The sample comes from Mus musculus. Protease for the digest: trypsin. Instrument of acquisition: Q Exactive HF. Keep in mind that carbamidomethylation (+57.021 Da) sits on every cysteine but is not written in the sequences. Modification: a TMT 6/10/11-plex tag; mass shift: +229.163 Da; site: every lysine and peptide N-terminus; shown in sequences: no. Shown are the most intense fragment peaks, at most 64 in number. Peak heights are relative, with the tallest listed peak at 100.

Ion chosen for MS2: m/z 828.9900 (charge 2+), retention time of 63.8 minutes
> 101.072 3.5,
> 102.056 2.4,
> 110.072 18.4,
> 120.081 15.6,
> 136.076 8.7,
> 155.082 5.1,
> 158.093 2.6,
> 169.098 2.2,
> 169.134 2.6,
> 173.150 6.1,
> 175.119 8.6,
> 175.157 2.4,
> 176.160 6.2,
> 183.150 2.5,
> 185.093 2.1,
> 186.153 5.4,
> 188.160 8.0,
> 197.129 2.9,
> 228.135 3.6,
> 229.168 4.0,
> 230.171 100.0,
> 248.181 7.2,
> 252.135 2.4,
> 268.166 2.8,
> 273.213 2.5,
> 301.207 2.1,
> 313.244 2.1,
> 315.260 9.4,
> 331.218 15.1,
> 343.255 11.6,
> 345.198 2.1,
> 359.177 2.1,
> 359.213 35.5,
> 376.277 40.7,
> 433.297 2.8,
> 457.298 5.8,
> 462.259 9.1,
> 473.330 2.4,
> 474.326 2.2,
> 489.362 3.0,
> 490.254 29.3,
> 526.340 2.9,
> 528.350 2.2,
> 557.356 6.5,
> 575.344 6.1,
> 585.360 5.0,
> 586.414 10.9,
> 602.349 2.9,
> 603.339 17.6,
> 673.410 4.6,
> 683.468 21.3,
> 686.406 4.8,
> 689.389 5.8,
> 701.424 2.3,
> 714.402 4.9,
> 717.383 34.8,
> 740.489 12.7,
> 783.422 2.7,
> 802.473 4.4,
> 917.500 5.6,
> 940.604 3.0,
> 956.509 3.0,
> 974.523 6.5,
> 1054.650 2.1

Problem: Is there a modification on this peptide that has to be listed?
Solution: No, none to report.

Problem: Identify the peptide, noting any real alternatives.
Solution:
  EMLNISGPPLK (very likely, 90%)

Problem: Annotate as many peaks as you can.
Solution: 102.06 is imm E, 155.08 is internal GP, 228.14 is internal LN, 230.17 is tag ion, 252.14 is internal GPP, 331.22 is a1, 359.18 is internal MLN, 359.21 is b1, 376.28 is y1, 462.26 is a2, 489.36 is y2, 490.25 is b2, 575.34 is a3, 586.41 is y3, 603.34 is b3, 683.47 is y4, 689.39 is a4, 717.38 is b4, 740.49 is y5, 917.50 is b6, 940.60 is y7, 956.51 is b7-H2O, 974.52 is b7, 1054.65 is y8

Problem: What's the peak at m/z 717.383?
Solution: The peak at m/z 717.383 is assigned to b4, which represents the first 4 residues (EMLN), charge 1+.